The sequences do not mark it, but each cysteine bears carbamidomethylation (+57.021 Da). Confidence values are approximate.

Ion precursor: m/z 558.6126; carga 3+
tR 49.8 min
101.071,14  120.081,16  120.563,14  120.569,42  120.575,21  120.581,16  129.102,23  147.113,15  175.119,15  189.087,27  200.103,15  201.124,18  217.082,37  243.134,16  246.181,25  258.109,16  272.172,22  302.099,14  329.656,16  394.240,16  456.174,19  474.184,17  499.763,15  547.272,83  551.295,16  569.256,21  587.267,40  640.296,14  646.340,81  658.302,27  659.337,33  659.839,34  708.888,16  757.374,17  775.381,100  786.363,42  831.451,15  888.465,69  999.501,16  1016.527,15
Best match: SEADALAQLEVGEDVK, secure
Mods: none; Precursor error: +0.2 ppm; Explained intensity: 72%; Bond coverage: 10 of 15; Source protein: Chromosome condensation protein dpy-27 (dpy-27, P48996); Position in protein: 965-980; Organism: Caenorhabditis elegans; Order not fixed by the main ion series: S1-E2, A3-A5, G12-D14
What each peak is:
147.11	y1
246.18	y2
547.27	y5
646.34	y6
775.38	y7
888.47	y8
1016.53	y9
217.08	b2
474.18	b5
587.27	b6
658.30	b7
786.36	b8
129.10	y1-H2O
757.37	y7-H2O
999.50	y9-NH3
499.76	y9-H2O^2+
456.17	b5-H2O
569.26	b6-H2O
640.30	b7-H2O
189.09	a2
200.10	int(AQ)
243.13	int(LE)
258.11	int(ADA)
302.10	int(GED)
101.07	imm Q

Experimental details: organism=Caenorhabditis elegans. Experimental condition: treatment: BS3 cross-linking; dose: 0.5 mM BS3; extract: in-gel trypsin digest of cross-linked bands. Digestion enzyme: trypsin. The instrument used was Orbitrap Ascend.